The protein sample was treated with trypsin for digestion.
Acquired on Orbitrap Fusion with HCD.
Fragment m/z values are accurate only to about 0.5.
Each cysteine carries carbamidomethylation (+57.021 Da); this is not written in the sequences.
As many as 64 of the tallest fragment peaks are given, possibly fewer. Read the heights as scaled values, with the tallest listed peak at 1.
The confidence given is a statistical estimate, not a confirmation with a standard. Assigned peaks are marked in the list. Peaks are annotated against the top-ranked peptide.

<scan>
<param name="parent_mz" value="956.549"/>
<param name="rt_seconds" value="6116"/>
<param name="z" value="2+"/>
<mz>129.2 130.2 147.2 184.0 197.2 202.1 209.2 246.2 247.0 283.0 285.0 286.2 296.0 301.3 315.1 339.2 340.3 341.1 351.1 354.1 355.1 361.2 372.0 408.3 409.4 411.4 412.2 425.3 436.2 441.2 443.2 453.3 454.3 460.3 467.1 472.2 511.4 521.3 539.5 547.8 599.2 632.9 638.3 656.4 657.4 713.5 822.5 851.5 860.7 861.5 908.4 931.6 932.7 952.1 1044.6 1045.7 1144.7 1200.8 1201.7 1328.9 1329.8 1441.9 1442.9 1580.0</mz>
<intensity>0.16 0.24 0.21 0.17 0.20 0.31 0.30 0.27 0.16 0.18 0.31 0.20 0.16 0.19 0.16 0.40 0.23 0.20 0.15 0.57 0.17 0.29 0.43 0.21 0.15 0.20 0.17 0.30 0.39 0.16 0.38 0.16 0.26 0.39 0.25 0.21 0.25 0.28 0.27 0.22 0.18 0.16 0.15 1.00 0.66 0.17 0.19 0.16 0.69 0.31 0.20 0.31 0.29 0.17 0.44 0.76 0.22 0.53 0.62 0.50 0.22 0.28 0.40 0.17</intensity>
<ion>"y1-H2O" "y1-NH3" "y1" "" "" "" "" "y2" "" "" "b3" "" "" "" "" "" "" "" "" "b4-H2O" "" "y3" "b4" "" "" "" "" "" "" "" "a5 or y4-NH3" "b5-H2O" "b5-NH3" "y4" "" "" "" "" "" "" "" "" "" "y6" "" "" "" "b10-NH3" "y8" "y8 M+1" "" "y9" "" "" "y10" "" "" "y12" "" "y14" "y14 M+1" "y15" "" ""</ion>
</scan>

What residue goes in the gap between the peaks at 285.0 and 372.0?
A difference of 87.0 is observed; it matches serine (S), residue mass 87.0.

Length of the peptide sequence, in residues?
20 residues.

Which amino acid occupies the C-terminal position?
Lysine, K.

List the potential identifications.
GLNSVLGAGVLAGFPVVDVK (confidence 0.99)

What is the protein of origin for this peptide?
Elongation factor G (fusA, A9W4P8), residues 544 to 563.

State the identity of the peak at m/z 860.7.
At m/z 860.7: y8, corresponding to the last 8 residues (GFPVVDVK), charge 1+.

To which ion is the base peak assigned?
The ion y6 accounts for m/z 656.4: the last 6 residues (PVVDVK), charge 1+.

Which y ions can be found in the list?
y1, y2, y3, y4, y6, y8, y9, y10, y12, y14 and y15.